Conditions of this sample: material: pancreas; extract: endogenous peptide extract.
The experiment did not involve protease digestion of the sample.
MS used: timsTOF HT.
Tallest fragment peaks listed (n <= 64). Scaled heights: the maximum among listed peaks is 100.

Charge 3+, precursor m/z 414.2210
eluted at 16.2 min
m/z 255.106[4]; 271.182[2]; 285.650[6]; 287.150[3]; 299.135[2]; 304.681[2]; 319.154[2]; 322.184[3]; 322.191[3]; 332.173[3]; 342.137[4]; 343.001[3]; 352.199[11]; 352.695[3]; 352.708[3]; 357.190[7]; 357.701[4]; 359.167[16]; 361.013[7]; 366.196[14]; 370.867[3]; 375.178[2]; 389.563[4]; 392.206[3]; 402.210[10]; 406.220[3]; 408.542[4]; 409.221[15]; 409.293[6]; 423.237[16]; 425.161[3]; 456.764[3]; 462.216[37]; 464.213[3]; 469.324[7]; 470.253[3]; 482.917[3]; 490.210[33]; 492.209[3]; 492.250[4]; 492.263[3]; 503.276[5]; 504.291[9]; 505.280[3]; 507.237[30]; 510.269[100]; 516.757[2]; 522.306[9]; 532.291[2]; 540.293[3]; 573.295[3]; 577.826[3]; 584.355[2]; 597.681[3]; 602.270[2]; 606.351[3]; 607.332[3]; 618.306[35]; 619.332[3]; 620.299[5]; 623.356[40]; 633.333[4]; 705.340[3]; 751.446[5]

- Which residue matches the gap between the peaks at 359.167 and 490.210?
  The separation is 131.043, consistent with methionine (M) at residue mass 131.040.

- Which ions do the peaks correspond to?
  423.237  y3
510.269  y4
623.356  y5
751.446  y6
359.167  b3
490.210  b4
618.306  b5
366.196  b6++
492.263  y4-H2O
255.106  b2-NH3
342.137  b3-NH3
357.190  b6-H2O++
462.216  a4
408.542  precursor-NH3+++
503.276  internal RSMK
504.291  internal LSFR

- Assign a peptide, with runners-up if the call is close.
  DRSMKLSFRT (99%)

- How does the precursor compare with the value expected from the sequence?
  +1.4 ppm, based on a calculated m/z of 414.2204.

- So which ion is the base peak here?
  The identity of the m/z 510.269 peak is y4: the last 4 residues (SFRT), charge 1+.

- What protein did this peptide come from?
  Chromogranin-A (Chga, P26339), residues 381 to 390.